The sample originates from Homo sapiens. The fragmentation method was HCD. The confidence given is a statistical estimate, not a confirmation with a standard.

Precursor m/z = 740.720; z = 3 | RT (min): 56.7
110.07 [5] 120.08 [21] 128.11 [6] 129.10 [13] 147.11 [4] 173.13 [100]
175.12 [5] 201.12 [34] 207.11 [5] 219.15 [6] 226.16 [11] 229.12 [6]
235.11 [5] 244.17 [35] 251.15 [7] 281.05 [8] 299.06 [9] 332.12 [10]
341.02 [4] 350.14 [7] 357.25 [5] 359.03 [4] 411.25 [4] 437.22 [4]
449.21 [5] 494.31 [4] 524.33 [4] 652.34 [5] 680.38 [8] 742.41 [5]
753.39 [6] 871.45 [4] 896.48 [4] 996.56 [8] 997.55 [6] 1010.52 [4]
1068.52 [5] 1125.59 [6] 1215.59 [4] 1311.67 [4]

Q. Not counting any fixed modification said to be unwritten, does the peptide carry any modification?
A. No modifications to list.

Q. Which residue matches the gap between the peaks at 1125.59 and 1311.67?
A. The observed gap, 186.08, agrees with the residue mass of tryptophan (W), 186.08.

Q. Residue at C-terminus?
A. It is lysine (K).

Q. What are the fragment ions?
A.
110.07: Imm-H
120.08: Imm-F
129.10: y1-H2O
147.11: y1
173.13: a2
201.12: b2
207.11: internal-SF-CO
226.16: y2-H2O
229.12: internal-ID
235.11: internal-SF
244.17: y2
251.15: internal-HL
332.12: internal-DSF-H2O
350.14: internal-DSF
357.25: y3
437.22: internal-GEHL
449.21: internal-DSFV
494.31: y4
680.38: y6
996.56: y9
1010.52: y17++
1125.59: y10
1311.67: y11

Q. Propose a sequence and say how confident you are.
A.
#1 SLIDSFVFWETSKGEHLPK, confident